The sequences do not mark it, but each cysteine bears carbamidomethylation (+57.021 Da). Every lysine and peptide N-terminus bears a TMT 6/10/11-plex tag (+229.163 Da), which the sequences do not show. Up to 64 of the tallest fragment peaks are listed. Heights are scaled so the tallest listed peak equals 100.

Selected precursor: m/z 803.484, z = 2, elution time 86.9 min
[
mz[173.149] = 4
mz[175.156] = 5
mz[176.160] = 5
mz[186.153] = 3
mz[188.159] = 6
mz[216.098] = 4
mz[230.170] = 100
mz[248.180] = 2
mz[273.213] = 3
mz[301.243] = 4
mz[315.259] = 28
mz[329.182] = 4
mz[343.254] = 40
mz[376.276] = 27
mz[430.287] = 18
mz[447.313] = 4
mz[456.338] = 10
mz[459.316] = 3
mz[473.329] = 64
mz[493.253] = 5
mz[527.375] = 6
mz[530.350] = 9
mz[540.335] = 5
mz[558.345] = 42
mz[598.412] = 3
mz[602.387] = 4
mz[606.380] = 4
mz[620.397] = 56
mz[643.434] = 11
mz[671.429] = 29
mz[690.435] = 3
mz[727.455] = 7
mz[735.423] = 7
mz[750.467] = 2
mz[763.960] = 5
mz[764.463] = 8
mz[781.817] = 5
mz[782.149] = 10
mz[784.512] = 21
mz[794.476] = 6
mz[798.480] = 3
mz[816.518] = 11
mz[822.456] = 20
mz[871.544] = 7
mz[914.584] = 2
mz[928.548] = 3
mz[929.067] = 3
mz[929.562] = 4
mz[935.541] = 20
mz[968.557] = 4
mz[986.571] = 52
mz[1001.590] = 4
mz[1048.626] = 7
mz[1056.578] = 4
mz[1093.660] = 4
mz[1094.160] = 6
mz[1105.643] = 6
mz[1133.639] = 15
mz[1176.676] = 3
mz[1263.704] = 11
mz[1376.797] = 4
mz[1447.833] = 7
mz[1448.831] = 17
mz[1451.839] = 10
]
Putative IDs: {"LSQILSDFPK": "high, 99%"}
Calculated mass: 1604.9543 Da
Share of listed intensity explained: 77%
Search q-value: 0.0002
Protein match: GTP-binding protein 4 (Gtpbp4, Q99ME9)
Residues: 62-71
Stretches of unproven order: none
Interpreted peaks:
m/z 376.276: y_1
m/z 473.329: y_2
m/z 620.397: y_3
m/z 735.423: y_4
m/z 822.456: y_5
m/z 935.541: y_6
m/z 1048.626: y_7
m/z 1176.676: y_8
m/z 1263.704: y_9
m/z 343.254: b_1
m/z 430.287: b_2
m/z 558.345: b_3
m/z 671.429: b_4
m/z 784.512: b_5
m/z 871.544: b_6
m/z 986.571: b_7
m/z 1133.639: b_8
m/z 602.387: y_3-H2O
m/z 540.335: b_3-H2O
m/z 968.557: b_7-H2O
m/z 315.259: a_1
m/z 530.350: a_3
m/z 643.434: a_4
m/z 1105.643: a_8
m/z 794.476: parent-H2O^2
m/z 216.098: internal SQ
m/z 329.182: internal SQI
m/z 230.170: intact tag

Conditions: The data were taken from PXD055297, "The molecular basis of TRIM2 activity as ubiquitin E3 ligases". The study covers Homo sapiens and Mus musculus. The study identifies ubiquitination substrates of the E3 ligase TRIM2 with ubiquitin-specific proximity labelling and TMT proteomics in transfected HEK293-T cells, maps TMEM106B ubiquitination sites and interactors, and profiles the full proteome of wild type versus TRIM2/TRIM3 double knockout mouse stem cell-derived neurons. Sample conditions: method: TMT isobaric labelling, high pH reversed-phase fractionation, nanoLC-MS/MS DDA; fraction: fraction 7. The enzyme used for digestion was trypsin. Frag. method: HCD.